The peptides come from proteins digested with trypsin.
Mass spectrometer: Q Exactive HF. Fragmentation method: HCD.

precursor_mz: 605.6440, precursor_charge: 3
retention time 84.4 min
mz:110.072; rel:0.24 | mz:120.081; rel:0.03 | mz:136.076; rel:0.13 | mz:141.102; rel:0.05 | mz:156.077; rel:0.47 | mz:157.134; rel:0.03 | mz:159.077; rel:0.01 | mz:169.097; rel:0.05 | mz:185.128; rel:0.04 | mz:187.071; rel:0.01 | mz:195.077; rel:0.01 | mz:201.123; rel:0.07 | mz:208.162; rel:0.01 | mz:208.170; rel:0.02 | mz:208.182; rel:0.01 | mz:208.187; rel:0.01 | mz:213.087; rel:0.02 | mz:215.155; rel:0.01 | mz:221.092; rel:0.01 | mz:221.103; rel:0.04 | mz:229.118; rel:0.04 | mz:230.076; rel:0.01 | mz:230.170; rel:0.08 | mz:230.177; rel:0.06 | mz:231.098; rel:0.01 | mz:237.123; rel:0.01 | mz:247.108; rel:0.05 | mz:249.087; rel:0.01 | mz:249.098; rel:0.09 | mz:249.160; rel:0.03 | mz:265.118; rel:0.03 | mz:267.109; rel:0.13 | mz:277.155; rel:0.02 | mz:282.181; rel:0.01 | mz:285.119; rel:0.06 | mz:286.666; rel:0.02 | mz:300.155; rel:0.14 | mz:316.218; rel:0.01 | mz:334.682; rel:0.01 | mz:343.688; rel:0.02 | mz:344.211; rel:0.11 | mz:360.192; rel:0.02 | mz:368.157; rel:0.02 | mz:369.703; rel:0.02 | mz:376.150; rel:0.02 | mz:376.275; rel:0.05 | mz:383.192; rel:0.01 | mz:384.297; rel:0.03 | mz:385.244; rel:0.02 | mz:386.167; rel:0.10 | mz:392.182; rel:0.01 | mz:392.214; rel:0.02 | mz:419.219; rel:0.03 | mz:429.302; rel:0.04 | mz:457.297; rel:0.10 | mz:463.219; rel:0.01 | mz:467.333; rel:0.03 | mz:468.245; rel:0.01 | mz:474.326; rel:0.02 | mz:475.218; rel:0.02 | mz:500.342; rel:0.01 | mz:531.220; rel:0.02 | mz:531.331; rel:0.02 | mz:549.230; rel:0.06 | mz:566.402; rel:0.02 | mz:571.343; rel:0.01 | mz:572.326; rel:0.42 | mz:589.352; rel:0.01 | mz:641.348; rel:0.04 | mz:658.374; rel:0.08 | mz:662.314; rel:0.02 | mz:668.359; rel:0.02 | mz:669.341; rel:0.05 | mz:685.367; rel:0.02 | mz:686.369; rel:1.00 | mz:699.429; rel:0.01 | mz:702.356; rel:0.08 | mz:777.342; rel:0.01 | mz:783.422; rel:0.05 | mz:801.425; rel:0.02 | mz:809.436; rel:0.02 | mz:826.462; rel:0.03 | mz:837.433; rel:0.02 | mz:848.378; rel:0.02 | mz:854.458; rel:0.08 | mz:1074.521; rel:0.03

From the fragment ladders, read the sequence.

The precursor is at m/z 605.6440, its charge is 3+, and its neutral mass is 1813.910 Da.

We read the y series from the C-terminus, starting from water plus a proton (19.018):
y1 156.077: +137.059 = H
y2 285.119: +129.042 = E
y3 386.167: +101.048 = T
y4 549.230: +163.063 = Y
y5 662.314: +113.084 = L/I
y6 777.342: +115.028 = D
y7 848.378: +71.036 = A
Between the last y ion and the whole peptide (MH+): 966.54 = an unread stretch

Series: b; read from: N-terminus; start: a proton (1.007):
b1 344.211: +343.204 = N with the terminal +229.16
b2 457.297: +113.086 = L/I
b3 572.326: +115.029 = D
b4 686.369: +114.043 = N
b5 783.422: +97.053 = P
b6 854.458: +71.036 = A

From b 854.458, y 848.378 and the neutral mass: 113.09 = L/I

The spectrum matches (+229.16)-NIDNPALADIYTEH, whose calculated mass is 1813.905 Da. The steps do not tell L from I, so the letters chosen there are not shown by the ladders.

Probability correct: 99%
Peak assignments: 110.072 H immonium | 136.076 Y immonium | 141.102 int PA-CO | 156.077 y1 | 157.134 int AL-CO | 159.077 int AD-CO | 169.097 int PA | 185.128 int AL | 187.071 int AD | 201.123 int ID-CO | 213.087 int TE-H2O | 229.118 int ID | 230.076 int DN | 230.170 intact tag | 231.098 int TE | 237.123 int YT-CO | 247.108 int YT-H2O | 249.160 int IY-CO | 265.118 int YT | 267.109 y2-H2O | 277.155 int IY | 282.181 int PAL | 285.119 y2 | 300.155 int LAD | 316.218 a1 | 344.211 b1 | 368.157 y3-H2O | 386.167 y3 | 392.182 int DIY | 429.302 a2 | 457.297 b2 | 463.219 int ADIY | 468.245 int PALAD | 531.220 y4-H2O | 549.230 y4 | 572.326 b3 | 658.374 a4 | 662.314 y5 | 668.359 b4-H2O | 669.341 b4-NH3 | 686.369 b4 | 777.342 y6 | 783.422 b5 | 826.462 a6 | 837.433 b6-NH3 | 848.378 y7 | 854.458 b6